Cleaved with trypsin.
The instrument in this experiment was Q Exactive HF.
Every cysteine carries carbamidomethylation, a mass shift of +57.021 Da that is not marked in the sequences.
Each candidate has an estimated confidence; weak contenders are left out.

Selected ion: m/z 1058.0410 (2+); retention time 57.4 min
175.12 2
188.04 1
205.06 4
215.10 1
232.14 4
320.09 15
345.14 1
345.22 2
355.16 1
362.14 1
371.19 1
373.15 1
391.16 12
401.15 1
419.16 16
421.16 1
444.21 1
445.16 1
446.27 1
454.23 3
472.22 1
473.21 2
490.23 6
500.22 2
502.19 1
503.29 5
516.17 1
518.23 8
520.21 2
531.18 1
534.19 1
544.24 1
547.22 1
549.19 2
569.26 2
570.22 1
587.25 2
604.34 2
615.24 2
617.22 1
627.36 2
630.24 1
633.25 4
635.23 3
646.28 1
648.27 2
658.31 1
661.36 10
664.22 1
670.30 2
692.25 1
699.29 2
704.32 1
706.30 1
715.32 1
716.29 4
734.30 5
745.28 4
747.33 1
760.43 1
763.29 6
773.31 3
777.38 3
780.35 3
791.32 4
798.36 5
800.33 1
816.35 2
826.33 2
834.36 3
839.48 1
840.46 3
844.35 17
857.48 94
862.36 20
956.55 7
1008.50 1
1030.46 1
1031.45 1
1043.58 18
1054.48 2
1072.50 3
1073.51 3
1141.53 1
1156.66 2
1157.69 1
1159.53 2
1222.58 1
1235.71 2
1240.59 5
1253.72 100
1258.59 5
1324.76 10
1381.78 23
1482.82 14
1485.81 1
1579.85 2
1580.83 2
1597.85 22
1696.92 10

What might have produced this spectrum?
* GM(+15.99)DVVDTGAPISVPVGTGTLGR [0.99]

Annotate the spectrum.
175.12 [y1] | 205.06 [b2] | 215.10 [internal-DV] | 232.14 [y2] | 320.09 [b3] | 345.14 [internal-DTGA] | 345.22 [y3] | 355.16 [b4-64] | 362.14 [internal-M(+15.99)DV] | 391.16 [a4] | 401.15 [b4-18] | 419.16 [b4] | 446.27 [y4] | 454.23 [b5-64] | 490.23 [a5] | 500.22 [b5-18] | 503.29 [y5] | 518.23 [b5] | 569.26 [b6-64] | 604.34 [y6] | 615.24 [b6-18] | 627.36 [y13^2] | 633.25 [b6] | 661.36 [y7] | 706.30 [a7] | 716.29 [b7-18] | 734.30 [b7] | 760.43 [y8] | 773.31 [b8-18] | 791.32 [b8] | 798.36 [b9-64] | 834.36 [a9] | 839.48 [y9-18] | 840.46 [y9-17] | 844.35 [b9-18] | 857.48 [y9] | 862.36 [b9] | 956.55 [y10] | 1008.50 [b11-64] | 1043.58 [y11] | 1054.48 [b11-18] | 1072.50 [b11] | 1141.53 [b12-18] | 1156.66 [y12] | 1159.53 [b12] | 1235.71 [y13-18] | 1240.59 [b13-18] | 1253.72 [y13] | 1258.59 [b13] | 1324.76 [y14] | 1381.78 [y15] | 1482.82 [y16] | 1579.85 [y17-18] | 1580.83 [y17-17] | 1597.85 [y17] | 1696.92 [y18]

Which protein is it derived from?
ATP synthase subunit beta (atpD, P26527), residues 78 to 99.

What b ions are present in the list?
b2, b3, b4, b5, b6, b7, b8, b9, b11, b12 and b13.

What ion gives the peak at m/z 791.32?
The peak at m/z 791.32 comes from b8, that is, the first 8 residues (GMDVVDTG), charge 1+.